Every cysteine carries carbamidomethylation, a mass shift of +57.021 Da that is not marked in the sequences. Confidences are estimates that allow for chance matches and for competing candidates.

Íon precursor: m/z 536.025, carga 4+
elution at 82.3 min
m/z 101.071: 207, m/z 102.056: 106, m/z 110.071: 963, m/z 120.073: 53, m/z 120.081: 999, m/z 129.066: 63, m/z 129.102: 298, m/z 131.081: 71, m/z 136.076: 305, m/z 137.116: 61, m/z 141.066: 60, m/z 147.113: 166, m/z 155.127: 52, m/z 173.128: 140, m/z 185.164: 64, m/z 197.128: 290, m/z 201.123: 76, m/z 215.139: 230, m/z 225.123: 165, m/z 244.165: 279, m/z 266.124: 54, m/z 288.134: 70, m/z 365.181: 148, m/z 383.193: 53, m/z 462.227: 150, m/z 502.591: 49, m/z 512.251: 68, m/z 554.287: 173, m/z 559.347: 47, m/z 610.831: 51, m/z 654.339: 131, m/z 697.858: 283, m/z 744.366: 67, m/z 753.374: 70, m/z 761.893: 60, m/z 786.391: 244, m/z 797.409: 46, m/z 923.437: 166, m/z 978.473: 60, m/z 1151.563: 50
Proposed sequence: ELGTFAQSSIALHHQYNPK
Assignment confidence: 0.99
PTMs: none | Formula: C96H145N27O29 | Intensity explained: 81% | Neutral mass: 2140.071 Da | Stretches of unproven order: E1-F5, A11-L12, H14-N17
Peak identities: 101.071 [imm Q], 102.056 [a1], 110.071 [imm H], 120.081 [imm F], 129.102 [y1-H2O], 136.076 [imm Y], 147.113 [y1], 173.128 [SI-CO internal], 201.123 [SI internal], 215.139 [a2], 225.123 [b2-H2O], 244.165 [y2], 266.124 [HQ internal], 383.193 [b4-H2O], 462.227 [y7++], 554.287 [y9++], 610.831 [y10++], 654.339 [y11++], 697.858 [y12++], 753.374 [y13-NH3++], 761.893 [y13++], 786.391 [y6], 797.409 [y14++], 923.437 [y7]

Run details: The specimen is from Homo sapiens. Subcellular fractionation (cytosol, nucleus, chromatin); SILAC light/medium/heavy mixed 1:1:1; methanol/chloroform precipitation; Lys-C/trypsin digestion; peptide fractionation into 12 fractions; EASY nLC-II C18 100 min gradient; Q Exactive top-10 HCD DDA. The sample: material: cultured cells; method: SILAC triplex (light, medium, heavy), Q Exactive HCD DDA; mixed cell types: embryonic stem cells, embryonic stem cell-derived MSC, bone marrow-derived MSC; extract: nuclear protein fraction; fraction: 8. The enzyme used for digestion was trypsin. Fragmentation was carried out by HCD.